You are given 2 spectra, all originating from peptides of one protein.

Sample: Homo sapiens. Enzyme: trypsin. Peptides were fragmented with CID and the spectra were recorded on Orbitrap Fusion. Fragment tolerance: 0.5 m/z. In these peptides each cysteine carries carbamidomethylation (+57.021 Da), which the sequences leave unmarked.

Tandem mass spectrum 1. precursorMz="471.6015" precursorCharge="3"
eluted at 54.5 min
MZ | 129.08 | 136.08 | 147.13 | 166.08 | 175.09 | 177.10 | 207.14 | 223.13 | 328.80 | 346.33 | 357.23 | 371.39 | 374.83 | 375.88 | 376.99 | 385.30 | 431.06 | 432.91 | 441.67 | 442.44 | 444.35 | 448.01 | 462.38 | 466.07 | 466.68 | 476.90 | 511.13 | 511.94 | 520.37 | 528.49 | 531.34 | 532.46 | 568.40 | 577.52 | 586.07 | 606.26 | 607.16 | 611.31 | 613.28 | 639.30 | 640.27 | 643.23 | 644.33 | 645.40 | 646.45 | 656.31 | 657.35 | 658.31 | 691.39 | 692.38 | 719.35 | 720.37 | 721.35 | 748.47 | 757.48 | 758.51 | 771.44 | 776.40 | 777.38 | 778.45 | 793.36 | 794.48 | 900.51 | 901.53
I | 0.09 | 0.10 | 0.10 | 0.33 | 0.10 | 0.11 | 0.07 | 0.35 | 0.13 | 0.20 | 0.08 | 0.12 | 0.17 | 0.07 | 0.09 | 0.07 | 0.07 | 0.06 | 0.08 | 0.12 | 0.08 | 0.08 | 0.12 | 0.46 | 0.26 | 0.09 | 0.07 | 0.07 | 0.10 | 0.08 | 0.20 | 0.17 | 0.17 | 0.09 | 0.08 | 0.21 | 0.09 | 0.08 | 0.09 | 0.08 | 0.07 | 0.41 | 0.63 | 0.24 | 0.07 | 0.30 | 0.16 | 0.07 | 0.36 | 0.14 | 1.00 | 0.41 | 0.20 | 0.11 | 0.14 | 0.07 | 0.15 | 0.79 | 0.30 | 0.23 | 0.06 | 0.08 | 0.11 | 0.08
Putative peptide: KDFQHLISSPLK
Match probability: 0.99
Assignments: 147.13: y1, 357.23: y3, 444.35: y4, 223.13: y4²⁺, 531.34: y5, 644.33: y6, 757.48: y7, 448.01: y8²⁺, 511.94: y9²⁺, 643.23: y11²⁺, 656.31: b5, 328.80: b5²⁺, 441.67: b7²⁺, 577.52: b10²⁺, 129.08: y1-H2O, 639.30: b5-NH3, 432.91: b7-H2O²⁺, 568.40: b10-H2O²⁺, 645.40: y6 isotope, 657.35: b5 isotope, 758.51: y7 isotope

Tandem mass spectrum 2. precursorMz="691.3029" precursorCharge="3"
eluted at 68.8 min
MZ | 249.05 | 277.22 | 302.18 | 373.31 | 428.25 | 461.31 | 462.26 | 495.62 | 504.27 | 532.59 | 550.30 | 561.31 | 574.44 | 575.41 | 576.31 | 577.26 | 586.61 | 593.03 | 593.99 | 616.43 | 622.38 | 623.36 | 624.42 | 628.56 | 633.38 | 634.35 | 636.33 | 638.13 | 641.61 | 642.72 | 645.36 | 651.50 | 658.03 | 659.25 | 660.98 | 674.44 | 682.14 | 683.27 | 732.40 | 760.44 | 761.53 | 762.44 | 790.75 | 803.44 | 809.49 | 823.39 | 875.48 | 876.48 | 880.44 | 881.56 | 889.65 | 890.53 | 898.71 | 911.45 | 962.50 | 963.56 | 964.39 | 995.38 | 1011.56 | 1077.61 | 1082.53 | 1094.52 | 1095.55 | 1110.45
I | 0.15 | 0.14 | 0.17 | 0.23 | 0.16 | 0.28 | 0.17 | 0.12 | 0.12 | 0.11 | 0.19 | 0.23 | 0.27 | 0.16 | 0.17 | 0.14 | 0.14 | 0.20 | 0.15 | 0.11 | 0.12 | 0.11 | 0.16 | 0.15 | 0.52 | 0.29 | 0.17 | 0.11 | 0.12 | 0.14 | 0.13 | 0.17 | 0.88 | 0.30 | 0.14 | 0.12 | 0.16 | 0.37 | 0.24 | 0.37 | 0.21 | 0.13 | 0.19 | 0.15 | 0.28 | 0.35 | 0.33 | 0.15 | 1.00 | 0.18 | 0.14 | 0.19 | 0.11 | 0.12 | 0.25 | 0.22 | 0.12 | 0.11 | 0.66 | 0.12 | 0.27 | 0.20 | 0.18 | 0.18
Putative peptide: YLSADSGDADDSDADLGSAVK
Match probability: 0.99
Assignments: 461.31: y5, 574.44: y6, 760.44: y8, 875.48: y9, 962.50: y10, 1077.61: y11, 898.71: y19²⁺, 277.22: b2, 550.30: b5, 809.49: b8, 880.44: b9, 995.38: b10, 1110.45: b11, 683.27: b14-H2O²⁺, 761.53: y8 isotope, 876.48: y9 isotope, 881.56: b9 isotope

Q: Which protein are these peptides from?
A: Transcription termination factor 1 (TTF1, Q15361).

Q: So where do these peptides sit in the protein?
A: KDFQHLISSPLK (57-68), YLSADSGDADDSDADLGSAVK (476-496).

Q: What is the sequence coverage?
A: The peptides cover 33 of the 905 residues, i.e. 4%.